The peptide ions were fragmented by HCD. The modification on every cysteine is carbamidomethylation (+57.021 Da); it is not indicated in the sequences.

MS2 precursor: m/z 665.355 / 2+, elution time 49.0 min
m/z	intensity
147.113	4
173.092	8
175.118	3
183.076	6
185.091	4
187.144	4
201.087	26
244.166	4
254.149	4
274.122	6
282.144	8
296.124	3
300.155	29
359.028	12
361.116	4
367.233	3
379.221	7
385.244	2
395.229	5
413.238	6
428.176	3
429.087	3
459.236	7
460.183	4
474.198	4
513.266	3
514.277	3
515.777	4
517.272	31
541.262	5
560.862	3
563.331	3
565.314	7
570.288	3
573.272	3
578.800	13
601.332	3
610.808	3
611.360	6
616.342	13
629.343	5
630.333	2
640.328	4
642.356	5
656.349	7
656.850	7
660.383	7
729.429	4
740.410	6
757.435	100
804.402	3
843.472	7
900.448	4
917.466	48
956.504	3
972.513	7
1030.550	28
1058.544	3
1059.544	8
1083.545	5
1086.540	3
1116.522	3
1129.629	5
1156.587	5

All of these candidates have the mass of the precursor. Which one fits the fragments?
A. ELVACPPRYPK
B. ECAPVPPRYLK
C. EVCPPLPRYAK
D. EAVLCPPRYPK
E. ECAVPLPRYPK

The answer is D. How many b and y ions match? 11 for A, 2 for B, 1 for C, 17 for D and 7 for E.

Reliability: 0.99
What each peak is:
y1: 147.113
a2: 173.092
b2-H2O: 183.076
b2: 201.087
y2: 244.166
LC internal: 274.122
b3-H2O: 282.144
b3: 300.155
y6^2: 379.221
a4: 385.244
b4-H2O: 395.229
b4: 413.238
y7^2: 459.236
PPRY internal: 514.277
y8^2: 515.777
y4: 563.331
y9^2: 565.314
b5: 573.272
precursor-H2O^2: 656.349
precursor-H2O^2 13C: 656.850
y5: 660.383
y6-NH3: 740.410
y6: 757.435
y7-NH3: 900.448
y7: 917.466
y8: 1030.550
a9: 1058.544
b9: 1086.540
y9: 1129.629